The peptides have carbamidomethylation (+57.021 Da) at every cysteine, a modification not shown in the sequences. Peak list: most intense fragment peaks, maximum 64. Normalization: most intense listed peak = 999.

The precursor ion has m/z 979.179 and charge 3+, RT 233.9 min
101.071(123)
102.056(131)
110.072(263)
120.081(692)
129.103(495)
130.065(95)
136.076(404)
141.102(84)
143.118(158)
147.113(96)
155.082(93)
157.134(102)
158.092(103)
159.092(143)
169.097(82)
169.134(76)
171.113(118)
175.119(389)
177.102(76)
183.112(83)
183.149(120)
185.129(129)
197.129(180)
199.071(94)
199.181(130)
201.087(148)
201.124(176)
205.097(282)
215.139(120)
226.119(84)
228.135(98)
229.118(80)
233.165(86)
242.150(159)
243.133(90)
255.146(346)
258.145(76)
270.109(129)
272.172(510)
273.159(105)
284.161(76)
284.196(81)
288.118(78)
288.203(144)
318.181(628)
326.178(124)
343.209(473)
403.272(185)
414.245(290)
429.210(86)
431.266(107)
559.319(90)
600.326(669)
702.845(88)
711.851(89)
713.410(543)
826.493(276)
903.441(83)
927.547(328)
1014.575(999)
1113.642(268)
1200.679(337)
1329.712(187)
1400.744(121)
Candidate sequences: {"FGLIQSM[+15.9949]KELDSGLAESVSTLIWAAPR": 0.99}
Explained intensity: 79%
Backbone bonds with an ion: 18 of 26
From protein: IST1 homolog (IST1, P53990)
Species: Homo sapiens
Observed mass: 2934.515 Da
Order not shown by the fragments: F1-G2, S6-G13
Fragment annotation: {"y1": 175.119, "y2": 272.172, "y3": 343.209, "y4": 414.245, "y5": 600.326, "y6": 713.410, "y7": 826.493, "y8": 927.547, "y9": 1014.575, "y10": 1113.642, "y11": 1200.679, "y12": 1329.712, "y13": 1400.744, "b2": 205.097, "b3": 318.181, "b4": 431.266, "b5": 559.319, "b13++": 711.851, "y1-NH3": 158.092, "y2-NH3": 255.146, "b13-H2O++": 702.845, "b17-NH3++": 903.441, "a2": 177.102, "a4": 403.272, "int AP-CO": 141.102, "int GL-CO": 143.118, "int LA-CO": 157.134, "int AP": 169.097, "int GL": 171.113, "int LA": 185.129, "int TL-H2O": 197.129, "int AE": 201.087, "int LD-CO": 201.124, "int TL": 215.139, "int LD": 229.118, "int IQ": 242.150, "int EL": 243.133, "int KE": 258.145, "int AES-H2O": 270.109, "int GLI": 284.196, "int AES": 288.118, "imm Q": 101.071, "imm E": 102.056, "imm F": 120.081, "imm W": 159.092}

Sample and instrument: Sample origin: Homo sapiens. Recorded for this sample: material: peripheral blood mononuclear cells; treatment: inflammatory stimulation; extract: cytoplasmic protein fraction; method: Q Exactive, shotgun LC-MS/MS. Proteins were subjected to digestion with trypsin. Peptides were fragmented with HCD.